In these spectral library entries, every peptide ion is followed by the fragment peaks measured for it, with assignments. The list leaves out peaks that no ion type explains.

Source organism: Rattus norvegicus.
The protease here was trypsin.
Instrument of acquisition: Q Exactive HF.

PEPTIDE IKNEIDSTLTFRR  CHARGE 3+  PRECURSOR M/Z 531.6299
112.087[2] immonium R-NH3
175.118[14] y(1)
216.097[6] int(NE-CO)
225.160[3] b(2)-NH3
226.081[3] int(NE-H2O)
229.117[1] int(ID)
242.185[6] b(2)
243.140[1] b(4)(2+)
244.092[13] int(NE)
356.226[3] b(3)
357.175[4] int(NEI)
372.188[1] int(KNE)
397.238[2] y(6)(2+)
431.749[3] y(7)-H2O(2+)
440.752[41] y(7)(2+)
461.261[3] y(3)-NH3
478.292[2] y(3)
493.932[14] y(12)(3+)
498.263[9] y(8)(2+)
554.809[20] y(9)(2+)
562.308[6] y(4)-NH3
579.331[1] y(4)
610.321[4] y(10)-H2O(2+)
619.329[14] y(10)(2+)
667.342[5] y(11)-H2O(2+)
667.839[17] y(11)-NH3(2+)
675.391[2] y(5)-NH3
676.350[100] y(11)(2+)
731.387[2] y(12)-H2O(2+)
731.885[3] y(12)-NH3(2+)
740.397[21] y(12)(2+)
863.464[4] y(7)-NH3
880.489[3] y(7)
978.492[6] y(8)-NH3
995.521[2] y(8)
1091.579[3] y(9)-NH3
Match confidence: 0.99